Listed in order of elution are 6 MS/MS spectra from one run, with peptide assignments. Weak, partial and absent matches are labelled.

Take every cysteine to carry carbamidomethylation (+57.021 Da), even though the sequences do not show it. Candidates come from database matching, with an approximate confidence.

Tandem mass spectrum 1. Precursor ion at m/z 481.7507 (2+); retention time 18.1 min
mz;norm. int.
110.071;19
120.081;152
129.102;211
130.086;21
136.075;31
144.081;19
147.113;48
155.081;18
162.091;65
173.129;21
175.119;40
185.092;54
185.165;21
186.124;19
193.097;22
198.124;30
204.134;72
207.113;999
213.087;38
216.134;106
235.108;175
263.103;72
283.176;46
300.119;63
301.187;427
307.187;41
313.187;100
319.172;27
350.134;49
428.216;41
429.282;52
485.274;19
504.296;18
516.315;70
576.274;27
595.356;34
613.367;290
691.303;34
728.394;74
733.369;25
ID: SFDPSKPGK
Chance of being right: 99%
Labelled peaks:
mz,ion
120.08,F immonium
129.10,y_1-H2O
130.09,y_1-NH3
147.11,y_1
155.08,int. PG
185.09,int. PS
186.12,y_2-H2O
198.12,int. SK-H2O
204.13,y_2
207.11,a_2
213.09,int. DP
216.13,int. SK
235.11,b_2
263.10,int. FD
283.18,y_3-H2O
300.12,int. DPS
301.19,y_3
307.19,y_6^2
313.19,int. PSK
350.13,b_3
428.22,int. DPSK
429.28,y_4
516.32,y_5
595.36,y_6-H2O
613.37,y_6
728.39,y_7

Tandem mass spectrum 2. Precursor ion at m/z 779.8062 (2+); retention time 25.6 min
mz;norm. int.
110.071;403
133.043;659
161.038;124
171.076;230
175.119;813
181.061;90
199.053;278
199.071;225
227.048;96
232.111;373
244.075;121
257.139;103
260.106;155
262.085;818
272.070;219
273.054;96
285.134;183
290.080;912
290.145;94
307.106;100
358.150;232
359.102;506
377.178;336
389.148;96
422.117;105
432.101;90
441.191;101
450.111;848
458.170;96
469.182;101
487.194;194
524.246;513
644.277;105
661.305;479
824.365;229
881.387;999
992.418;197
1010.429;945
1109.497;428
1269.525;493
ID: CECVEGYHFSDR
Chance of being right: 99%
Labelled peaks:
mz,ion
110.07,H immonium
133.04,a_1
175.12,y_1
232.11,int. CV-CO
257.14,int. HF-CO
260.11,int. CV
262.09,a_2
272.07,b_2-H2O
285.13,int. HF
290.08,b_2
290.15,y_2
358.15,int. GYH
377.18,y_3
389.15,int. ECV
422.12,a_3
432.10,b_3-H2O
441.19,y_7^2
450.11,b_3
487.19,int. EGYH
524.25,y_4
644.28,y_5-NH3
661.31,y_5
824.37,y_6
881.39,y_7
992.42,y_8-H2O
1010.43,y_8
1109.50,y_9
1269.53,y_10

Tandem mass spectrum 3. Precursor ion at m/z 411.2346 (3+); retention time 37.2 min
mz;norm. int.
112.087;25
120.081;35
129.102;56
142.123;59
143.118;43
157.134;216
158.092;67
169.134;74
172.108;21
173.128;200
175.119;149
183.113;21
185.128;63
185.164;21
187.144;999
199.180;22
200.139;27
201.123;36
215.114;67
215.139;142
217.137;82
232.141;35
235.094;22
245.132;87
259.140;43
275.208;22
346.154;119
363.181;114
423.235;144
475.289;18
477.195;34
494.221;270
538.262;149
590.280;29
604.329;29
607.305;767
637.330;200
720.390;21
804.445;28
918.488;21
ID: SLLNSLEEAKK
Chance of being right: 90%
Labelled peaks:
mz,ion
129.10,y_1-H2O
173.13,a_2
183.11,b_2-H2O
201.12,b_2
275.21,y_2
475.29,y_4
604.33,y_5
804.45,y_7
918.49,y_8
Probably mixed in: TILMMGR/2 at m/z 411.22, with y_1 175.12, b_2 215.14, y_2 232.14, y_3 363.18, y_4 494.22, y_5 607.31, y_6 720.39

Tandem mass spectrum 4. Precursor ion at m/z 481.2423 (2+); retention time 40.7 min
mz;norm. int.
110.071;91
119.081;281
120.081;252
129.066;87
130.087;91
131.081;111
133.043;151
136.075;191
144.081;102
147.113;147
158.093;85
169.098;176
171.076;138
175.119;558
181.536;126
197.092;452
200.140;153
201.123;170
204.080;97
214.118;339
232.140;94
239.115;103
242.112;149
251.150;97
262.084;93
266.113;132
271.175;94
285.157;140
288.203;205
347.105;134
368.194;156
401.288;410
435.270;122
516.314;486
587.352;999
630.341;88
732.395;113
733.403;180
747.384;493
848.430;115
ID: (ac)-ATCADILR
Chance of being right: 99%
Labelled peaks:
mz,ion
133.04,C(cam) immonium
158.09,y_1-NH3
175.12,y_1
197.09,b_2-H2O
262.08,int. TC
271.18,y_2-NH3
288.20,y_2
401.29,y_3
516.31,y_4
587.35,y_5
747.38,y_6
848.43,y_7

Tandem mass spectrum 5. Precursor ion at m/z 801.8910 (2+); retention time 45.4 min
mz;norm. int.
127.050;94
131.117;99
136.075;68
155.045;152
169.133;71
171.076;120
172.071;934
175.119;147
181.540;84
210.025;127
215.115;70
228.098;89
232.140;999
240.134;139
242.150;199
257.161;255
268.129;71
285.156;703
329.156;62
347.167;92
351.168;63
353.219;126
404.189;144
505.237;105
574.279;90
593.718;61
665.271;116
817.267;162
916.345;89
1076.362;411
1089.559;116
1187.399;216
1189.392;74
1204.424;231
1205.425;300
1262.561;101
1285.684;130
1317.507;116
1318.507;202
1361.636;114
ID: IQVFEGAEDNLPDR
Chance of being right: 60%
Next best: none of these (confidence 40%)
Labelled peaks:
mz,ion
175.12,y_1
242.15,b_2
1262.56,y_11
1361.64,y_12

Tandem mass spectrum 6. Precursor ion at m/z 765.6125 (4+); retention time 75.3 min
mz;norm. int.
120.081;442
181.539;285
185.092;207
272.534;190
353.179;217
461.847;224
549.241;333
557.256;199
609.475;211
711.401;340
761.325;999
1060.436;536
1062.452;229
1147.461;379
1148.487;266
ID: QQLVELVAEQADLEQAFSPSDPDCVDR
Chance of being right: 60%
Next best: none of these (confidence 40%)
Labelled peaks:
mz,ion
120.08,F immonium
185.09,int. SP
353.18,b_3-NH3
549.24,y_4
711.40,b_6
761.33,y_6
1060.44,y_9
1147.46,y_10

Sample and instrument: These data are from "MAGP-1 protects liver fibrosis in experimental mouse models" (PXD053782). The biological material was derived from Mus musculus. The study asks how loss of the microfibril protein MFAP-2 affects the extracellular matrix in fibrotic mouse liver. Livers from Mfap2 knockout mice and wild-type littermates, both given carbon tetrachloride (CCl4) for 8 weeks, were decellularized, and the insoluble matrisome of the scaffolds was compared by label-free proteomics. Recorded for this sample: material: liver extracellular matrix scaffold; genotype: wild type (Mfap2+/+ littermate); treatment: carbon tetrachloride (CCl4) injection; time: 8 weeks of CCl4; extract: decellularized insoluble matrix, in-solution digest. Digest: trypsin. Spectra were acquired by HCD fragmentation; the instrument was LTQ Orbitrap Elite.